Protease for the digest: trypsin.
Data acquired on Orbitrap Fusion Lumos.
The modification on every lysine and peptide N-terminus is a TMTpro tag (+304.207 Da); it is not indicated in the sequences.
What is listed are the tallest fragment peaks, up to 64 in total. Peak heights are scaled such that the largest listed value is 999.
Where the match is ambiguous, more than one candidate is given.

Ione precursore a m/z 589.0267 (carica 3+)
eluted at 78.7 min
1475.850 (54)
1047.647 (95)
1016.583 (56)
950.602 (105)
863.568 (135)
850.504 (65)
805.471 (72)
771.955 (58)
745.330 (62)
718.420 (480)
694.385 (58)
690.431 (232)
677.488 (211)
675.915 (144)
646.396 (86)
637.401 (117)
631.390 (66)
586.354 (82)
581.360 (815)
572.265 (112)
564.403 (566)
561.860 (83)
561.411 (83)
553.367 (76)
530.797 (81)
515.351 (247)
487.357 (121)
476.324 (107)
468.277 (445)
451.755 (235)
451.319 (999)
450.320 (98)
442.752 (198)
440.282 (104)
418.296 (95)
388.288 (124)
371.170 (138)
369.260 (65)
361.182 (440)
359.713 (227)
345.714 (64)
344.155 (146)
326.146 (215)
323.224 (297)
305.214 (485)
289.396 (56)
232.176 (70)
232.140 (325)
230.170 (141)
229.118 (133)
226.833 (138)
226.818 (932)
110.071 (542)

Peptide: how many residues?
Residue count: 9.

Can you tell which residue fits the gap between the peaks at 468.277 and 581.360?
The separation is 113.083, consistent with leucine or isoleucine (L/I) at residue mass 113.084.

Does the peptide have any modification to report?
No.

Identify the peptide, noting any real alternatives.
YLHPSWLLK (very strong)

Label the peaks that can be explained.
mz,ion
110.07,imm(H)
305.21,intact tag
359.71,b3++
371.17,int PSW
440.28,a1
442.75,b5-H2O++
451.32,y1
451.76,b5++
468.28,b1
553.37,a2
564.40,y2
581.36,b2
677.49,y3
690.43,a3
718.42,b3
863.57,y4
950.60,y5
1047.65,y6